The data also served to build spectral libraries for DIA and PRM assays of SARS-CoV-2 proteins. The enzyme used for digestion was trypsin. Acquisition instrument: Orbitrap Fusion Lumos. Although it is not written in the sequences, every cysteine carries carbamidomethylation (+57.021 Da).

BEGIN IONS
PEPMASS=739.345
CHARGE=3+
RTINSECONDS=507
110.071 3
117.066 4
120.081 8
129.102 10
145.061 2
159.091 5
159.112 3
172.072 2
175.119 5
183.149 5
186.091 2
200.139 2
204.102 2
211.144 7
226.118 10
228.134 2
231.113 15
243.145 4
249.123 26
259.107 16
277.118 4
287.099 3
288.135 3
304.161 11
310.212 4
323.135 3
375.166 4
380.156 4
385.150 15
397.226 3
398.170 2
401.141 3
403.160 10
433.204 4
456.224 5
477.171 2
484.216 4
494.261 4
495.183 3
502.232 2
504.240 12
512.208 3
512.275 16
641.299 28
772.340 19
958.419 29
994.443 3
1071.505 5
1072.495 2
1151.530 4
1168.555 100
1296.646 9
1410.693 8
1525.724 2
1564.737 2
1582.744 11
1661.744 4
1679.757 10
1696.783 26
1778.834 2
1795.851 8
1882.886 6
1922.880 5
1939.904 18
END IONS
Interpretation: EFGSVNGDNKPIWMHAEER
How sure: confident, 99%
Lower-ranked matches: none found
Modified residues: none; Chemical formula: C96H142N28O31S; Backbone bonds with an ion: 17 of 18; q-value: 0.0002; Precursor neutral mass: 2215.013 Da
Peaks accounted for: 110.071 [imm(H)], 117.066 [int GS-CO], 120.081 [imm(F)], 145.061 [int GS], 159.091 [imm(W)], 172.072 [int NG], 175.119 [y1], 183.149 [int PI-CO], 211.144 [int PI], 243.145 [int NK], 249.123 [a2], 259.107 [b2-H2O], 277.118 [b2], 287.099 [int NGD], 304.161 [y2], 397.226 [int PIW], 401.141 [int NGDN], 403.160 [b4-H2O], 433.204 [y3], 502.232 [b5-H2O], 504.240 [y4], 641.299 [y5], 772.340 [y6], 958.419 [y7], 1071.505 [y8], 1151.530 [y9-NH3], 1168.555 [y9], 1296.646 [y10], 1410.693 [y11], 1525.724 [y12], 1564.737 [y13-H2O], 1582.744 [y13], 1679.757 [y14-NH3], 1696.783 [y14], 1778.834 [y15-NH3], 1795.851 [y15], 1882.886 [y16], 1922.880 [y17-NH3], 1939.904 [y17]